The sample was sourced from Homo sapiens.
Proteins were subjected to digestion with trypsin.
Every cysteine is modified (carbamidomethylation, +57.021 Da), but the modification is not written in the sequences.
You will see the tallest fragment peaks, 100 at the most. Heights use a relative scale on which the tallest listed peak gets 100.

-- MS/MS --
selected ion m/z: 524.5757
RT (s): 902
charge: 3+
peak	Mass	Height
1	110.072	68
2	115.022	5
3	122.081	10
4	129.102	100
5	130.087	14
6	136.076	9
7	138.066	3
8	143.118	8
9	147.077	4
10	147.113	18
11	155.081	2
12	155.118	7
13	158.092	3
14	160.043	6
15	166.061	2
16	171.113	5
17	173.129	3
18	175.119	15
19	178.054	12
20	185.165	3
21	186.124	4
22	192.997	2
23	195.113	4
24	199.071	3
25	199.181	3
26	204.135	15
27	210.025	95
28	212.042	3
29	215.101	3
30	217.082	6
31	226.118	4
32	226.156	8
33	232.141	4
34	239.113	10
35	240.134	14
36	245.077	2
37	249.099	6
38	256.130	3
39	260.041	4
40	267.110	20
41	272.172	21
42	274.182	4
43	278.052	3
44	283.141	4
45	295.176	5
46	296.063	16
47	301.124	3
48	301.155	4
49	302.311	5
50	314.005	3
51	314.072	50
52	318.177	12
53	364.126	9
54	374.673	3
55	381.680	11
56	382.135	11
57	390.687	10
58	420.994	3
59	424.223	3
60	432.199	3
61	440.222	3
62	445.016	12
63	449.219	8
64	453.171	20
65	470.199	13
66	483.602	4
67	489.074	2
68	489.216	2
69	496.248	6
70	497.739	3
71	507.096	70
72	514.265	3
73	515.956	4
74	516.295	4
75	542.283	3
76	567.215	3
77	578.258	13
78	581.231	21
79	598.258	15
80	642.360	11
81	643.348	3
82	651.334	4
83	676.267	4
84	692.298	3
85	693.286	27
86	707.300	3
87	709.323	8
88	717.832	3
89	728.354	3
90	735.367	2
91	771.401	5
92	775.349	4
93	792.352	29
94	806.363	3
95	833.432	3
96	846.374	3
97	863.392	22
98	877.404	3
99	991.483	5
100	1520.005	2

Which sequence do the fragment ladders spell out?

The precursor ion at m/z 524.5757 carries charge 3+, so its neutral mass is 1570.705 Da.

y ladder (C-terminus first), start = water + proton (19.018):
y1 147.113: +128.095 = K
y2 204.135: +57.022 = G
y3 318.177: +114.042 = N
y4 449.219: +131.042 = M
y5 578.258: +129.039 = E
y6 693.286: +115.028 = D
y7 792.352: +99.066 = V
y8 863.392: +71.040 = A
y9 991.483: +128.091 = K
The last y ion falls 580.23 short of MH+, which corresponds to a gap that this step does not resolve

Starting from a proton (1.007), the b series reads from the N-terminus:
b2 267.110: +266.103 = tentatively E + H, order unknown
b3 382.135: +115.025 = D
b4 453.171: +71.036 = A
b5 581.231: +128.060 = Q
b6 709.323: +128.092 = K

From these steps alone: (266.103 Da)DAQKAVDEMNGK.

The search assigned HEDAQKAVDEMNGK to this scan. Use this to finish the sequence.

266.103 = HE (calculated 266.102)
The whole peptide comes to 1570.705 Da, against 1570.705 measured.

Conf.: 99%
Assigned peaks: 129.102 [y1-H2O]; 110.072 [imm. H]; 792.352 [y7]; 693.286 [y6]; 863.392 [y8]; 581.231 [b5]; 453.171 [b4]; 267.110 [b2]; 147.113 [y1]; 204.135 [y2]; 130.087 [y1-NH3]; 578.258 [y5]; 318.177 [y3]; 381.680 [b7-H2O^2+]; 382.135 [b3]; 239.113 [a2]; 390.687 [b7^2+]; 364.126 [b3-H2O]; 709.323 [b6]; 449.219 [y4]; 249.099 [b2-H2O]; 496.248 [y9^2+]; 991.483 [y9]; 186.124 [y2-H2O]; 676.267 [y6-NH3]; 301.155 [y3-NH3]; 846.374 [y8-NH3]; 692.298 [b6-NH3]; 497.739 [b9^2+]; 440.222 [b8^2+]; 432.199 [y8^2+]; 717.832 [y13^2+]; 489.216 [b9-NH3^2+]